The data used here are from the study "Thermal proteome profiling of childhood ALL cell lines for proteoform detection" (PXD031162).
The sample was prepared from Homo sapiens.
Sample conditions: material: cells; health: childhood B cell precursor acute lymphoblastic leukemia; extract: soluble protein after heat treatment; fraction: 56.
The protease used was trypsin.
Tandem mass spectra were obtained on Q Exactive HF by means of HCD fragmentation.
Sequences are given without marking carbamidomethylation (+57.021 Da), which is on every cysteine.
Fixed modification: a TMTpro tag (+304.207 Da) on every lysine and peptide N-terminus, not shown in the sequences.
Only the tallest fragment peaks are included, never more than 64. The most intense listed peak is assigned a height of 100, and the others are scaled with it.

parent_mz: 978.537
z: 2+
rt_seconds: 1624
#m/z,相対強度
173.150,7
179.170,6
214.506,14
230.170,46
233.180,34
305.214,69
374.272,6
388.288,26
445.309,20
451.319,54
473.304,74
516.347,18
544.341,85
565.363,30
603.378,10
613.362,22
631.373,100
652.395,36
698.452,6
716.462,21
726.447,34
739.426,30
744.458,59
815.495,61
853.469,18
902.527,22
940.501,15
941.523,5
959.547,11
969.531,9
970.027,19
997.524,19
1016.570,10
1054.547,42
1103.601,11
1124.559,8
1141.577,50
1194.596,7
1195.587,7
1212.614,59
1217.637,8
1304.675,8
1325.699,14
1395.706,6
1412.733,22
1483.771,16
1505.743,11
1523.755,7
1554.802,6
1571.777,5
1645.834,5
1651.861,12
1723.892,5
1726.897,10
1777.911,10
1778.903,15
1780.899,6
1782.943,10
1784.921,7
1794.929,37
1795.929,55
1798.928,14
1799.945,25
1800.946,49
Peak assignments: [(451.319, "y1"), (565.363, "y2"), (652.395, "y3"), (739.426, "y4"), (853.469, "y5"), (940.501, "y6"), (997.524, "y7"), (1054.547, "y8"), (1141.577, "y9"), (1212.614, "y10"), (1325.699, "y11"), (1412.733, "y12"), (1483.771, "y13"), (1554.802, "y14"), (473.304, "b2"), (544.341, "b3"), (631.373, "b4"), (744.458, "b5"), (815.495, "b6"), (902.527, "b7"), (959.547, "b8"), (1016.570, "b9"), (1103.601, "b10"), (1217.637, "b11"), (1304.675, "b12"), (1505.743, "b14"), (1124.559, "y9-NH3"), (1194.596, "y10-H2O"), (1195.587, "y10-NH3"), (1395.706, "y12-NH3"), (613.362, "b4-H2O"), (726.447, "b5-H2O"), (374.272, "a1"), (445.309, "a2"), (516.347, "a3"), (603.378, "a4"), (716.462, "a5"), (969.531, "p-H2O 2+"), (970.027, "p-NH3 2+"), (305.214, "intact tag")]
Shortlist:
#1 PAASIASGGSNSSNK [confident]
Modifications: only the fixed ones
Formula: C69[13C]14H140N20[15N]4O29
Calculated monoisotopic mass: 1955.0569 Da
Bonds covered: 14 of 14
Observed mass: 1955.059 Da